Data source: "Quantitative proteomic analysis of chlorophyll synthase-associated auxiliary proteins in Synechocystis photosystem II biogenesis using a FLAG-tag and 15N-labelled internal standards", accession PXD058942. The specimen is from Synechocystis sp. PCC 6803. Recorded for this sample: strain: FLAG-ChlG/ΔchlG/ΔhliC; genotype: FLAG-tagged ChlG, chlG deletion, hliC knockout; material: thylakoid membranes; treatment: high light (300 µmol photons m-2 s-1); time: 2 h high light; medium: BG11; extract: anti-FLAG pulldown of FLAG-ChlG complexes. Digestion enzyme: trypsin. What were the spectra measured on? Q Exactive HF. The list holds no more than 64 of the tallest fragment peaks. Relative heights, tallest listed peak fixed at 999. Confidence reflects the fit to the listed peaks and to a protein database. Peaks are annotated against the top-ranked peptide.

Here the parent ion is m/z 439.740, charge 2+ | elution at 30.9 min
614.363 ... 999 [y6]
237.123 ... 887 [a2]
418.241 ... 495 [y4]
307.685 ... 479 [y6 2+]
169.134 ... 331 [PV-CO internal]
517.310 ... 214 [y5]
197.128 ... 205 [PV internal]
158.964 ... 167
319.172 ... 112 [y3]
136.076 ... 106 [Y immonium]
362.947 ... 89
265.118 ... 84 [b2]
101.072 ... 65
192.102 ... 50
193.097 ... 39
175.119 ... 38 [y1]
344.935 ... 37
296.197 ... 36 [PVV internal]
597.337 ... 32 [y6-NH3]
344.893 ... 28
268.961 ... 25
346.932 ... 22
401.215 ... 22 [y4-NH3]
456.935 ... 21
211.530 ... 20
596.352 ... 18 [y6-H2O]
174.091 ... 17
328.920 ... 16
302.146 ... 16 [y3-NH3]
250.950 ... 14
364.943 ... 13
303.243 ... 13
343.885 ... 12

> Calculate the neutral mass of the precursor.
It is 877.465 Da, since (m/z − 1.00728) × 2 gives that value.

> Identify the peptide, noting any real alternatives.
TYPVVGSR
Confidence: 99%
Runners-up: none close

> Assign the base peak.
It is y6 at m/z 614.363: the last 6 residues (PVVGSR), charge 1+.

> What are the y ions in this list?
y1, y3, y4, y5 and y6.

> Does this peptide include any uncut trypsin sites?
None.